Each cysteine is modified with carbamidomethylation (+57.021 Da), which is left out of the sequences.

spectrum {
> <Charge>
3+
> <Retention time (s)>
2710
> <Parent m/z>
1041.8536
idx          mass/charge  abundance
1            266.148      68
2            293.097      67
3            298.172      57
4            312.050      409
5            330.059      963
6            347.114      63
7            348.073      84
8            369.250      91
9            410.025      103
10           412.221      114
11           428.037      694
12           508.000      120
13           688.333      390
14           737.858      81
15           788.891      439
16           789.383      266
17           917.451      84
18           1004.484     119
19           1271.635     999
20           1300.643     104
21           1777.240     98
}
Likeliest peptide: LPSVQVADVEATQQEEKPVASSAAPASSGNR
Assignment confidence: tentative
What each peak is: b3 (298.172) | PSVQ internal (412.221) | y7 (688.333) | y10 (917.451) | y11 (1004.484) | y14 (1271.635)

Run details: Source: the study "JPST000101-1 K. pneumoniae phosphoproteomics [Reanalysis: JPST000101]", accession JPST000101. The sample was sourced from Klebsiella pneumoniae. The sample: extract: phosphopeptide enrichment. The digesting enzyme was trypsin. Instrument | TripleTOF 5600.